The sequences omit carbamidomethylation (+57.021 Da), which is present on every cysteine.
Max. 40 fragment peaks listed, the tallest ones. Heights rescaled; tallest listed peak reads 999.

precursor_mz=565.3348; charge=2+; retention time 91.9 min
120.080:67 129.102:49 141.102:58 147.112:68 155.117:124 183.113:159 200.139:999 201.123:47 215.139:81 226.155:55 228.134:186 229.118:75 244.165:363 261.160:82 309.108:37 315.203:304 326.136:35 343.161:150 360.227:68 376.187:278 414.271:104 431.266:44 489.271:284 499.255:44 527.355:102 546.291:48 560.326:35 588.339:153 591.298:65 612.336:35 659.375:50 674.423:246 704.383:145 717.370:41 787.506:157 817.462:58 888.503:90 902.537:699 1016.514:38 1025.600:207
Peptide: NIDIFLVAPK
Conf.: 99%
Other possibilities: none in contention
Modifications: none
Chemical formula: C54H88N12O14
Precursor error: +0.7 ppm
Share of listed intensity explained: 75%
Cleavages seen: 8 of 9
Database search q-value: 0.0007
Annotation:
120.080 67 immonium F
129.102 49 y1-H2O
141.102 58 n/a
147.112 68 y1
155.117 124 n/a
183.113 159 n/a
200.139 999 a2
201.123 47 int(ID-CO)
215.139 81 n/a
226.155 55 y2-H2O
228.134 186 b2
229.118 75 int(ID)
244.165 363 y2
261.160 82 int(IF)
309.108 37 n/a
315.203 304 y3
326.136 35 b3-NH3
343.161 150 b3
360.227 68 int(FLV)
376.187 278 int(DIF)
414.271 104 y4
431.266 44 int(FLVA)
489.271 284 int(IDIF)
499.255 44 n/a
527.355 102 y5
546.291 48 n/a
560.326 35 n/a
588.339 153 n/a
591.298 65 n/a
612.336 35 n/a
659.375 50 n/a
674.423 246 y6
704.383 145 n/a
717.370 41 n/a
787.506 157 y7
817.462 58 n/a
888.503 90 n/a
902.537 699 y8
1016.514 38 n/a
1025.600 207 n/a

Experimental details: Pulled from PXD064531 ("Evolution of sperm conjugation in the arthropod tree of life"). The sample: organism: Lepyronia quadrangularis; material: spermatostyles (pooled from several males); extract: SDS-PAGE gel slice, in-gel tryptic digest; fraction: gel slice 3. Proteolysis was carried out with trypsin. Instrument for these spectra: Orbitrap Fusion Lumos.